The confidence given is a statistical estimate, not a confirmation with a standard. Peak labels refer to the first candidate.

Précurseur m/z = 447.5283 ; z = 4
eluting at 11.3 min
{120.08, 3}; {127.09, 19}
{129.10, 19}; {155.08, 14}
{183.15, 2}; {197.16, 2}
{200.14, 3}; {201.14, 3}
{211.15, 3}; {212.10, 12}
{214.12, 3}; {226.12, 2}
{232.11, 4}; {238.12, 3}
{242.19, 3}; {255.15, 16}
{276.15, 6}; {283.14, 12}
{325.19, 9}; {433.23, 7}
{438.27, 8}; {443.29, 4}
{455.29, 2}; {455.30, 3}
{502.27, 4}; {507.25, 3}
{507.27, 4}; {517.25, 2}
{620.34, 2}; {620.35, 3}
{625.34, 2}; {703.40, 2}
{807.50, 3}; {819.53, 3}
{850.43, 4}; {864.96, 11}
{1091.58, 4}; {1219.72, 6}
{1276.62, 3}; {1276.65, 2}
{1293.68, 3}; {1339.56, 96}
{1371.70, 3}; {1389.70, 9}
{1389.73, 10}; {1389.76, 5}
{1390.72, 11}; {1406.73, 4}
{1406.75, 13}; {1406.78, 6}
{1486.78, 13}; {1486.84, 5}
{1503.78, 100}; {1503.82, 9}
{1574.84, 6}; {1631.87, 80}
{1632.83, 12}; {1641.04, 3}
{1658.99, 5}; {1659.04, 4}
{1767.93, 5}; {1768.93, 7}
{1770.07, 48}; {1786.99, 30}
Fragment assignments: b3-NH3 = 325.19, b4-NH3 = 438.27, y2 = 276.15, y10 = 1219.72, y14 = 1658.99, y7 = 850.43, b4 = 455.30, y5 = 620.35, b2-NH3 = 211.15, y4 = 507.25
Matches:
1. KVNLLKIKTELCKKE (confidence 0.90)
Theoretical neutral mass: 1786.0750 Da
Bond coverage: 7 of 14
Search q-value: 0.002
Protein match: Golgi apparatus protein 1 (GLG1, Q92896)
Position in protein: 1035-1049
Species: Homo sapiens
Observed mass: 1786.084 Da
Order not fixed by the main ion series: V2-L4, K6-K8, T9-E10, C12-K13, K14-E15

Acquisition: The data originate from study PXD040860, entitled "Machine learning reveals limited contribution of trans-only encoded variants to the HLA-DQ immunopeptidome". The sample analysed here came from Homo sapiens. Data were acquired on peptides that had not been treated with a protease. MS used: TripleTOF 5600.